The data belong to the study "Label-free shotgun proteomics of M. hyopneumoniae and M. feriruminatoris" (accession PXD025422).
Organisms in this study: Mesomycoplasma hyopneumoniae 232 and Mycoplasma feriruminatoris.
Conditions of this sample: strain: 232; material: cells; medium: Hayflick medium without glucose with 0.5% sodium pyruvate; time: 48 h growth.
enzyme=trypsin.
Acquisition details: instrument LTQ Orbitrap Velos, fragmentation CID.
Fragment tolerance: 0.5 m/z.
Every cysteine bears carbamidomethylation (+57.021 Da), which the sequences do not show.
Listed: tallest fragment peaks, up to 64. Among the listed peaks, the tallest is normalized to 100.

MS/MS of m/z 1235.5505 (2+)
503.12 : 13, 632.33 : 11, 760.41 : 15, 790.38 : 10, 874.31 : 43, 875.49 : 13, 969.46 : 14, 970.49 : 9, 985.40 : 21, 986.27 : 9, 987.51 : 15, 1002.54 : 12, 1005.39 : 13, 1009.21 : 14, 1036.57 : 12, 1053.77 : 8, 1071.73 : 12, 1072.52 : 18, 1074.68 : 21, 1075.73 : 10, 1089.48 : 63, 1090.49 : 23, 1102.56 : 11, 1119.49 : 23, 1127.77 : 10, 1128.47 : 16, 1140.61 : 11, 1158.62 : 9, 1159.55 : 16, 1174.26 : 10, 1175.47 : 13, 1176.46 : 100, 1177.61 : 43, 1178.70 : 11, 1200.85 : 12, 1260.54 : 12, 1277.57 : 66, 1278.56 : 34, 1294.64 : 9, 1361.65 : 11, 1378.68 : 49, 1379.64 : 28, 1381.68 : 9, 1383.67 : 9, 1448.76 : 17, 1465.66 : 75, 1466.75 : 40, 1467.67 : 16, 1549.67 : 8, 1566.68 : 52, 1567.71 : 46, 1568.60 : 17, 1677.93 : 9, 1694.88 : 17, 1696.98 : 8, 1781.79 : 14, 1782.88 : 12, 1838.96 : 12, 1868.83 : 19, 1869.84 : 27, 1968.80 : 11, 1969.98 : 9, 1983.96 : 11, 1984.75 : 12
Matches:
1) SQLASDSSQTSTTSSQNQENNQK (99%)
Molecular formula: C94H156N32O46; Calculated mass: 2469.0851 Da; Explained intensity: 75%; Bond coverage: 17 of 22; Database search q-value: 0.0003; Taxon: Mesomycoplasma hyopneumoniae; Neutral mass: 2469.086 Da; Order taken from the database: S1-Q2, A4-S5, N20-K23
Identified fragments: 503.12 (y4); 632.33 (y5); 760.41 (y6); 874.31 (y7); 875.49 (y7 isotope); 985.40 (y8-17); 986.27 (y8-17 isotope); 987.51 (b10-18); 1002.54 (y8); 1005.39 (b10); 1071.73 (y20^2); 1072.52 (y9-17); 1089.48 (y9); 1090.49 (y9 isotope); 1128.47 (y21^2); 1159.55 (y10-17); 1175.47 (b12-18); 1176.46 (y10); 1177.61 (y10 isotope); 1260.54 (y11-17); 1277.57 (y11); 1278.56 (y11 isotope); 1294.64 (b13); 1378.68 (y12); 1379.64 (y12 isotope); 1381.68 (b14); 1465.66 (y13); 1466.75 (y13 isotope); 1549.67 (y14-17); 1566.68 (y14); 1567.71 (y14 isotope); 1694.88 (y15); 1781.79 (y16); 1782.88 (y16 isotope); 1868.83 (y17); 1869.84 (y17 isotope); 1983.96 (y18)